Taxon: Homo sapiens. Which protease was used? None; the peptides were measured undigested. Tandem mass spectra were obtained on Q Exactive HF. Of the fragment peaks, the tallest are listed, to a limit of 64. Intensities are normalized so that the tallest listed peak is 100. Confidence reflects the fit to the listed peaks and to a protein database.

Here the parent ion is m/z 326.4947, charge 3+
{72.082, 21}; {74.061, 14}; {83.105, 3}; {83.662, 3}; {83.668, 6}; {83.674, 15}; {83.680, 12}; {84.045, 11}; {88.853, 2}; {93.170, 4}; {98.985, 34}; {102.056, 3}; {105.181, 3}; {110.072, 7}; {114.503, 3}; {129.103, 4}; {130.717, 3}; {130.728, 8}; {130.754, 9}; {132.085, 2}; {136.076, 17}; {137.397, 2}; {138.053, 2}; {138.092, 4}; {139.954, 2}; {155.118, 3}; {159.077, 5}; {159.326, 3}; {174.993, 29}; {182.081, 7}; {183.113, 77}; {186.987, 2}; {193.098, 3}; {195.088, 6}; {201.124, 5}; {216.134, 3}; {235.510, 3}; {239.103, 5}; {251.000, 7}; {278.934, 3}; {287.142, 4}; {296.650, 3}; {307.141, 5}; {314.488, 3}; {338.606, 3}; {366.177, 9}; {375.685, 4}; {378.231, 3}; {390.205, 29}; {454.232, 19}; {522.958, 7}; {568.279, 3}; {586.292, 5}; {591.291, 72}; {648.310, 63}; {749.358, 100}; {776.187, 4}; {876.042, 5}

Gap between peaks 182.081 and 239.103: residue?
Gap 57.022: glycine (G), residue mass 57.021.

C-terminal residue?
Y, tyrosine.

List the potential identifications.
EVTGHSKGY
Confidence in the match: 0.99

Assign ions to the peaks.
imm V: 72.082
imm T: 74.061
imm E-H2O: 84.045
a1+: 102.056
imm H: 110.072
imm Y: 136.076
TG internal: 159.077
y1+: 182.081
GH internal: 195.088
a2+: 201.124
SK internal: 216.134
y2+: 239.103
y5-H2O++: 287.142
y7-H2O++: 366.177
y4+: 454.232
y5+: 591.291
y6+: 648.310
y7+: 749.358

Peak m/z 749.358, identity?
mz=749.358; ion=y7+; description=the last 7 residues (TGHSKGY), charge 1+

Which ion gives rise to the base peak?
m/z 749.358: y7+, the last 7 residues (TGHSKGY), charge 1+.

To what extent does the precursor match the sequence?
From the calculated m/z, 326.4944, an error of +0.9 ppm follows.

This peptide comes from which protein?
Ribonucleoprotein PTB-binding 2 (RAVER2, Q9HCJ3), residues 177 to 185.